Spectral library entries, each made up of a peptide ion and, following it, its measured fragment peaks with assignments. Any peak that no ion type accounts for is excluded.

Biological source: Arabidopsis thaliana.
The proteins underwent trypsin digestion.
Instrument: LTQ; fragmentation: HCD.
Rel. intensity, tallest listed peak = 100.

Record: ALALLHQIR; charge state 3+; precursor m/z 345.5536
110.071 : 15 <H immonium>
157.133 : 100 <a2>
175.119 : 20 <y1>
185.128 : 39 <b2>
277.163 : 40 <y4 2+>
288.202 : 7 <y2>
333.705 : 20 <y5 2+>
390.248 : 8 <y6 2+>
416.260 : 21 <y3>
425.765 : 20 <y7 2+>
553.319 : 39 <y4>
666.403 : 26 <y5>
Match probability: 0.99